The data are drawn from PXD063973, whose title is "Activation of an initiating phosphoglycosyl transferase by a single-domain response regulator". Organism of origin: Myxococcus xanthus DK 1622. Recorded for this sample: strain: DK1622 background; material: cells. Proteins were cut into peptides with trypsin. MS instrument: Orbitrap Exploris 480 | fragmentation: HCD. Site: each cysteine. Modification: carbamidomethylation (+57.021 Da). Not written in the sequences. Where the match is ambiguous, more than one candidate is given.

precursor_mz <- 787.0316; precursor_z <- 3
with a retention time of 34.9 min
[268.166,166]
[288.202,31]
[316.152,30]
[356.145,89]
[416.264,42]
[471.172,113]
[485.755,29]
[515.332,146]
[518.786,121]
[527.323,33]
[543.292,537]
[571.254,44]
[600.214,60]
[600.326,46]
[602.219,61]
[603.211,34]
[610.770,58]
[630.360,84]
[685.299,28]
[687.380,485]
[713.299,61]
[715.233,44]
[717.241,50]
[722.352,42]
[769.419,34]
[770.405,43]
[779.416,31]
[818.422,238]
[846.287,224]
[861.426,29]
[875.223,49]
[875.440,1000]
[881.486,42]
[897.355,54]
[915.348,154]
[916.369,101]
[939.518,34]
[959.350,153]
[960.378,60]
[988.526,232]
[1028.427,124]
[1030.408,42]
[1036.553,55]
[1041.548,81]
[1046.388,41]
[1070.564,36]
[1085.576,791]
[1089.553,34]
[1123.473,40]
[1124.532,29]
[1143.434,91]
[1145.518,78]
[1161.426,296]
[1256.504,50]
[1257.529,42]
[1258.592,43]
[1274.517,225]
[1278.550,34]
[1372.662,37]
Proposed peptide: MDPEEDELSDLPIGMGDVQLR [0.99]
Calculated mass: 2358.0719 Da
Share of listed intensity explained: 74%
Cleavages seen: 14 of 20
Measured neutral mass: 2358.073 Da
Annotated peaks: 875.44 [y8] | 1085.58 [y10] | 543.29 [y10 2+] | 687.38 [y6] | 1161.43 [b10] | 818.42 [y7] | 988.53 [y9] | 1274.52 [b11] | 846.29 [b7] | 268.17 [int PIG] | 515.33 [y4] | 471.17 [int DPEE] | 1143.43 [b10-H2O] | 356.15 [int PEE] | 630.36 [y5] | 602.22 [b5] | 713.30 [int PEEDEL] | 600.21 [int PEEDE] | 717.24 [b6] | 1256.50 [b11-H2O] | 571.25 [int PIGMGD] | 416.26 [y3] | 1046.39 [b9] | 288.20 [y2] | 316.15 [int LSD] | 485.76 [y9-H2O 2+]